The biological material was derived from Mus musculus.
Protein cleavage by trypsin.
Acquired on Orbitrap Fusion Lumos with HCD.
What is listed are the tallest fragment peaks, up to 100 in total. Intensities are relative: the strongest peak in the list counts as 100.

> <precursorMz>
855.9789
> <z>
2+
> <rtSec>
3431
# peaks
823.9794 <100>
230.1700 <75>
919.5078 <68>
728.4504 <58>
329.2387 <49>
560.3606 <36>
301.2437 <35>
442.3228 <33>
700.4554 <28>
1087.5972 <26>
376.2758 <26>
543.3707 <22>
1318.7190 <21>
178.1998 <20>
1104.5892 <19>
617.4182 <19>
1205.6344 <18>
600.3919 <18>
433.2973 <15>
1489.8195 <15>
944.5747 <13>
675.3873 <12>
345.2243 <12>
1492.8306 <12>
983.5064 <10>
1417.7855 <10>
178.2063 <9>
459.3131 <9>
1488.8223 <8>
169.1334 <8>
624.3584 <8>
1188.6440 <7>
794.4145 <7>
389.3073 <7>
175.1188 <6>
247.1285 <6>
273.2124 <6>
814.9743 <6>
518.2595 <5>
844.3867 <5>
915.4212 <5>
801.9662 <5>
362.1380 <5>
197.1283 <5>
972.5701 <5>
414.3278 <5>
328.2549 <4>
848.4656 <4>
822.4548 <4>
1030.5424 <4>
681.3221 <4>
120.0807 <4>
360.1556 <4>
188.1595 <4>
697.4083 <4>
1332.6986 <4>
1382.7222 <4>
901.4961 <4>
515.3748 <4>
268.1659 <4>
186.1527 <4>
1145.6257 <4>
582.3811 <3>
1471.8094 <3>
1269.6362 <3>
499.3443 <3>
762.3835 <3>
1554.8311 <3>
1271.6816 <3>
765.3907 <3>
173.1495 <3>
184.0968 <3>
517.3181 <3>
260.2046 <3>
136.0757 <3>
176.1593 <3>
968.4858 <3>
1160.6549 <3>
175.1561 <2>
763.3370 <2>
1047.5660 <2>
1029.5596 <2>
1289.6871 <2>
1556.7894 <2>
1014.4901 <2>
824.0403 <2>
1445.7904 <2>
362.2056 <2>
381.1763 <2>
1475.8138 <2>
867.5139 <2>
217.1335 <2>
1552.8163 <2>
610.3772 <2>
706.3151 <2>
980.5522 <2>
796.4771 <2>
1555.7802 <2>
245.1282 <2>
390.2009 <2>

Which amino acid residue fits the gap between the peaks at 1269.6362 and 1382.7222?
The interval measures 113.0860 and matches leucine or isoleucine (L/I), residue mass 113.0841.

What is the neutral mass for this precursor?
(m/z − 1.00728) × 2 = 1709.943 Da.

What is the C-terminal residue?
K (lysine).

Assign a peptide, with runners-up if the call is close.
(+229.16)-VLTGQPFDTM(+15.99)K(+229.16) - 99%

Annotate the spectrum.
120.08 F immonium, 230.17 whole tag, 301.24 a1+, 329.24 b1+, 360.16 internal-PFD, 376.28 y1+, 414.33 a2+, 442.32 b2+, 459.31 y2-CH4SO+, 515.37 a3+, 543.37 b3+, 560.36 y3-CH4SO+, 582.38 b4-H2O+, 600.39 b4+, 624.36 y3+, 675.39 y4-CH4SO+, 700.46 a5+, 728.45 b5+, 822.45 y5-CH4SO+, 823.98 precursor-CH4SO++, 919.51 y6-CH4SO+, 944.57 a7+, 972.57 b7+, 983.51 y6+, 1047.57 y7-CH4SO+, 1087.60 b8+, 1104.59 y8-CH4SO+, 1160.65 a9+, 1188.64 b9+, 1205.63 y9-CH4SO+, 1269.64 y9+, 1271.68 b10-CH4SO+, 1318.72 y10-CH4SO+, 1382.72 y10+